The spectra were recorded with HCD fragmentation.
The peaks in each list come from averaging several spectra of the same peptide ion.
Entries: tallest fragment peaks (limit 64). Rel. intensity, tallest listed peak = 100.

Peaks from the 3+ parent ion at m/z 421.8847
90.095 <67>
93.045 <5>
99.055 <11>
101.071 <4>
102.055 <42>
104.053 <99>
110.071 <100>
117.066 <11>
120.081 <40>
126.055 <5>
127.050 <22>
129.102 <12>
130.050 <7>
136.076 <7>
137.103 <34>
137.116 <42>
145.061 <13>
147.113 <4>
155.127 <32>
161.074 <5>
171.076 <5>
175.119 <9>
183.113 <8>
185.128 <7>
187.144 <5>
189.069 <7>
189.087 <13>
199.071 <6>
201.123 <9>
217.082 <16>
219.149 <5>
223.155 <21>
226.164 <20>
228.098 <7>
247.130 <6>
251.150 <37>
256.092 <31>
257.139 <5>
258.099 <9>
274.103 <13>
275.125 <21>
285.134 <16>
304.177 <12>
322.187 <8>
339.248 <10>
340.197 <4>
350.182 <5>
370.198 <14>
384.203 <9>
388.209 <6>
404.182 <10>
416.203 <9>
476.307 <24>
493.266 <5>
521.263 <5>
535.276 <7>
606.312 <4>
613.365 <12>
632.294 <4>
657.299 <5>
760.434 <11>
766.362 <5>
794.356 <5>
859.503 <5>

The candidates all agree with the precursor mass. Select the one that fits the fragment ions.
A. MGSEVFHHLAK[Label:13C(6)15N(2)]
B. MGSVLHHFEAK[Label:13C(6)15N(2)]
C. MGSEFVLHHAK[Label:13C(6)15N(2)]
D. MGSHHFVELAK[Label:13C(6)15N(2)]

A, namely MGSEVFHHLAK[Label:13C(6)15N(2)].

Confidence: 0.99
Ions assigned: 110.071 is immonium H, 104.053 is immonium M, 137.116 is y1-H2O, 102.055 is immonium E, 120.081 is immonium F, 155.127 is y1, 256.092 is int(GSE-H2O), 476.307 is y4, 226.164 is y2, 274.103 is int(GSE), 613.365 is y5, 760.434 is y6, 339.248 is y3, 384.203 is int(VFH), 322.187 is int(HLA), 189.069 is b2, 535.276 is int(FHHL), 388.209 is int(HHL), 859.503 is y7, 161.074 is a2, 521.263 is int(VFHH)